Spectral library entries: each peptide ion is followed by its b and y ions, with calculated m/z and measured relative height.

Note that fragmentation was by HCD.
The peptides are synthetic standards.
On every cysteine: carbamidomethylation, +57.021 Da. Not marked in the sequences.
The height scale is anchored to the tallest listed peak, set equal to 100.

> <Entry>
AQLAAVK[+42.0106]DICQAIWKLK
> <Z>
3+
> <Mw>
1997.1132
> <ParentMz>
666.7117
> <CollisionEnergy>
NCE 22
|m/z|INTENSITY [%]|Ion|
|:-:|:-:|:-:|
|200.103|26|b2|
|313.187|10|b3|
|384.224|3|b4|
|455.261|1|b5|
|637.850|2|y10++|
|722.903|5|y11++|
|772.437|9|y12++|
|807.955|23|y13++|
|843.474|55|y14++|
|900.016|100|y15++|

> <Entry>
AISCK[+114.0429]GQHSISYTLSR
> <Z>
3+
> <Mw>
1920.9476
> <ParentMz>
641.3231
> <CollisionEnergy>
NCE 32
|m/z|INTENSITY [%]|Ion|
|:-:|:-:|:-:|
|175.119|7|y1|
|185.128|17|b2|
|262.151|4|y2|
|272.160|2|b3|
|375.235|4|y3|
|476.283|11|y4|
|532.280|6|y9++|
|624.820|7|y11++|
|639.346|10|y5|
|674.329|1|b5|
|726.378|41|y6|
|745.889|24|y12++|
|825.904|18|y13++|
|839.462|17|y7|
|869.420|100|y14++|
|925.963|2|y15++|
|926.494|32|y8|
|1063.553|19|y9|
|1191.612|4|y10|
|1248.633|12|y11|

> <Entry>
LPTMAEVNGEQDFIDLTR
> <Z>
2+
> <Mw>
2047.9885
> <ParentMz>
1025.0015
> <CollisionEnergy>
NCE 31
|m/z|INTENSITY [%]|Ion|
|:-:|:-:|:-:|
|175.119|27|y1|
|211.144|25|b2|
|276.167|17|y2|
|312.192|41|b3|
|389.251|51|y3|
|443.232|15|b4|
|504.278|20|y4|
|514.269|20|b5|
|617.362|13|y5|
|643.312|31|b6|
|742.380|14|b7|
|764.430|50|y6|
|856.423|7|b8|
|879.457|22|y7|
|913.445|5|b9|
|968.459|7|y17++|
|1007.516|27|y8|
|1136.558|15|y9|
|1193.580|69|y10|
|1307.623|100|y11|
|1406.691|71|y12|
|1535.734|45|y13|
|1606.771|40|y14|
|1737.811|18|y15|
|1838.859|16|y16|

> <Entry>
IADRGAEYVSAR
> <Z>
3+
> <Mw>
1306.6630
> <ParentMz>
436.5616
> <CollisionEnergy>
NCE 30
|m/z|INTENSITY [%]|Ion|
|:-:|:-:|:-:|
|175.119|9|y1|
|185.128|3|b2|
|216.632|1|y4++|
|246.156|3|y2|
|333.188|30|y3|
|432.257|19|y4|
|504.765|14|y9++|
|562.278|25|y10++|
|584.315|4|b6|
|595.320|11|y5|
|597.797|100|y11++|
|713.358|23|b7|
|724.362|2|y6|
|795.400|2|y7|
|852.421|4|y8|
|876.421|12|b8|

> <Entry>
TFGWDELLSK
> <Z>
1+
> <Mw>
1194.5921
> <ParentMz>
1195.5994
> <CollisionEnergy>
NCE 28
|m/z|INTENSITY [%]|Ion|
|:-:|:-:|:-:|
|147.113|7|y1|
|234.145|22|y2|
|249.123|14|b2|
|306.145|8|b3|
|347.229|35|y3|
|460.313|77|y4|
|492.224|12|b4|
|589.356|79|y5|
|607.251|34|b5|
|704.383|51|y6|
|736.294|53|b6|
|849.378|100|b7|
|890.462|22|y7|
|947.483|67|y8|
|962.462|51|b8|
|1049.494|23|b9|
|1094.552|14|y9|

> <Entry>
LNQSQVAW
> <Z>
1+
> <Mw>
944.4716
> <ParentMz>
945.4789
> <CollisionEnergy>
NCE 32
|m/z|INTENSITY [%]|Ion|
|:-:|:-:|:-:|
|205.097|33|y1|
|228.134|72|b2|
|276.134|34|y2|
|356.193|100|b3|
|443.225|86|b4|
|571.283|55|b5|
|670.352|41|b6|

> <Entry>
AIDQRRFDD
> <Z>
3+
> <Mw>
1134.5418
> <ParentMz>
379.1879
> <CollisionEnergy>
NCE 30
|m/z|INTENSITY [%]|Ion|
|:-:|:-:|:-:|
|134.045|4|y1|
|185.128|3|b2|
|249.072|3|y2|
|354.675|1|y5++|
|370.712|1|b6++|
|418.704|100|y6++|
|476.218|80|y7++|
|532.760|35|y8++|
|552.241|2|y4|

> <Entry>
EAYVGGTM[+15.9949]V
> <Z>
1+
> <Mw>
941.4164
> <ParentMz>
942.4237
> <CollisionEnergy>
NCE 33
|m/z|INTENSITY [%]|Ion|
|:-:|:-:|:-:|
|201.087|55|b2|
|265.122|100|y2|
|364.150|67|b3|
|366.169|40|y3|
|423.191|12|y4|
|463.219|6|b4|
|480.212|26|y5|
|520.240|3|b5|
|577.262|4|b6|
|579.281|19|y6|
|678.309|6|b7|
|742.344|4|y7|
|825.345|2|b8|

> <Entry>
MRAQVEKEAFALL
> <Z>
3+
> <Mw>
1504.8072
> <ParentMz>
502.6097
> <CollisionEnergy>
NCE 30
|m/z|INTENSITY [%]|Ion|
|:-:|:-:|:-:|
|132.102|100|y1|
|245.186|24|y2|
|288.149|8|b2|
|359.186|3|b3|
|486.750|14|b8++|
|487.245|25|b4|
|522.269|40|b9++|
|586.313|37|b5|
|595.803|27|b10++|
|631.322|52|b11++|
|687.864|13|b12++|
|715.356|51|b6|
|843.451|16|b7|
|972.493|12|b8|
|1043.530|10|b9|

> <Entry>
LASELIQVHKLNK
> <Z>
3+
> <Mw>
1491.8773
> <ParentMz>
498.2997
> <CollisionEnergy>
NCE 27
|m/z|INTENSITY [%]|Ion|
|:-:|:-:|:-:|
|147.113|1|y1|
|185.128|19|b2|
|261.156|3|y2|
|272.160|1|b3|
|374.240|2|y3|
|401.203|2|b4|
|433.764|2|y7++|
|490.306|8|y8++|
|502.335|3|y4|
|514.287|1|b5|
|546.848|14|y9++|
|611.369|9|y10++|
|639.394|6|y5|
|654.885|100|y11++|
|690.404|49|y12++|
|738.462|5|y6|
|866.521|7|y7|
|979.605|4|y8|

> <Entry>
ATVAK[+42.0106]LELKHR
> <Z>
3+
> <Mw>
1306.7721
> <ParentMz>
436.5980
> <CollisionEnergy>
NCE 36
|m/z|INTENSITY [%]|Ion|
|:-:|:-:|:-:|
|173.092|21|b2|
|175.119|38|y1|
|312.178|31|y2|
|398.245|9|y6++|
|440.273|25|y3|
|483.298|33|y7++|
|518.817|45|y8++|
|553.357|38|y4|
|568.351|8|y9++|
|682.399|67|y5|
|795.484|100|y6|
|965.589|17|y7|
|1036.626|16|y8|

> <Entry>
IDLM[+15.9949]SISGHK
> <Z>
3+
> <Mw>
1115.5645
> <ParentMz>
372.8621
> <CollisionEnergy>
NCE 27
|m/z|INTENSITY [%]|Ion|
|:-:|:-:|:-:|
|147.113|44|y1|
|171.100|2|y3++|
|214.616|4|y4++|
|229.118|38|b2|
|284.172|17|y2|
|341.193|16|y3|
|342.202|11|b3|
|388.192|26|y7++|
|428.225|100|y4|
|444.734|20|y8++|
|489.238|10|b4|
|502.247|28|y9++|
|541.309|17|y5|
|576.270|6|b5|
|628.341|71|y6|
|775.377|33|y7|
|776.386|15|b7|